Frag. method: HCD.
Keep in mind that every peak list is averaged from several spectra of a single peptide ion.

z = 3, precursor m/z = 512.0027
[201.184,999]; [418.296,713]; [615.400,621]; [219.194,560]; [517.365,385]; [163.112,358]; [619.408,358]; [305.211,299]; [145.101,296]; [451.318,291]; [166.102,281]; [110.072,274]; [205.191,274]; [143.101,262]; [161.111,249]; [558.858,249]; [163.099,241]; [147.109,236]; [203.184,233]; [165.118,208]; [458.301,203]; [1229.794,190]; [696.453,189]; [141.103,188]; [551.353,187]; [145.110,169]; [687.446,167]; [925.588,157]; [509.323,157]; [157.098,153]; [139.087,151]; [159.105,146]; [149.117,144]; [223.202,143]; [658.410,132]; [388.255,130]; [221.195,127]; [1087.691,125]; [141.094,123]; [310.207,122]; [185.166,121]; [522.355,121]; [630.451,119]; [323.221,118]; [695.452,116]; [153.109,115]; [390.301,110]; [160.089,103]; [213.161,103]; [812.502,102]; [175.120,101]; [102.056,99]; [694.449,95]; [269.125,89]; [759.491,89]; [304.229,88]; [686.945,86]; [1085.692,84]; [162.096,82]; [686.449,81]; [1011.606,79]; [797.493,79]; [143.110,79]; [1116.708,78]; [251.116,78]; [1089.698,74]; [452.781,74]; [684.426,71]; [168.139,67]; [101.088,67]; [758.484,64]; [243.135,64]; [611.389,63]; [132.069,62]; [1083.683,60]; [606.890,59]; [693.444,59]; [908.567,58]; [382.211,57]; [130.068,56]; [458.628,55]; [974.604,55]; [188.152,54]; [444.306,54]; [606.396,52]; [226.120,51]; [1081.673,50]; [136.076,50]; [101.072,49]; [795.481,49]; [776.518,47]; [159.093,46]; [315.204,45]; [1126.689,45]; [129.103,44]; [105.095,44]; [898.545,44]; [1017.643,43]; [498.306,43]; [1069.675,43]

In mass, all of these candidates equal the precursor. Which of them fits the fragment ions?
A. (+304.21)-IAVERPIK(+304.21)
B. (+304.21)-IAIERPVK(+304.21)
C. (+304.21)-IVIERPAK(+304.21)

C, peptide (+304.21)-IVIERPAK(+304.21). Match counts for b and y ions: 5 for A, 5 for B and 16 for C.

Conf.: almost certain
Annotated peaks: 418.296 (b1) | 517.365 (b2) | 619.408 (y3) | 305.211 (cleaved tag) | 451.318 (y1) | 558.858 (y7²⁺) | 458.301 (b5²⁺) | 509.323 (y6²⁺) | 388.255 (y4²⁺) | 310.207 (y3²⁺) | 522.355 (y2) | 630.451 (b3) | 390.301 (a1) | 102.056 (E immonium) | 759.491 (b4) | 1116.708 (y7) | 452.781 (y5²⁺) | 758.484 (y4-NH3) | 1083.683 (b7) | 1017.643 (y6) | 498.306 (int. VIER)